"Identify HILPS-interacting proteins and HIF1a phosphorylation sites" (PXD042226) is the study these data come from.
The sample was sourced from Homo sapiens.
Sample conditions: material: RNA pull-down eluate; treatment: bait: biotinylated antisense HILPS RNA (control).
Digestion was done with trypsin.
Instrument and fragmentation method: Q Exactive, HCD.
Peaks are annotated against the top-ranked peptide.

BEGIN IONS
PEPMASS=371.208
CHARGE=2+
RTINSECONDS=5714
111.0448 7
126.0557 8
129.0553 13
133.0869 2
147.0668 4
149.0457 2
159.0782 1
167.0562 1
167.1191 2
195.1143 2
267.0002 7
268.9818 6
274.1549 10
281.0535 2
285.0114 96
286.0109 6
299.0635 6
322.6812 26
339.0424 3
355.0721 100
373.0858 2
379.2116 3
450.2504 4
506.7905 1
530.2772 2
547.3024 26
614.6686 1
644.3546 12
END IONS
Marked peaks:
379.2116  y3
450.2504  y4
547.3024  y5
274.1549  y5^2
644.3546  y6
322.6812  y6^2
195.1143  b2
530.2772  y5-17
167.1191  a2
Best match: PPPAGFR (almost certain)
Modifications: none
Chemical formula: C35H52N10O8
Matched intensity: 24%
Bonds covered: 4 of 6
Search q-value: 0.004
Taxon: Homo sapiens
Termini: one end was not made by the enzyme
Order not shown by the fragments: G5-R7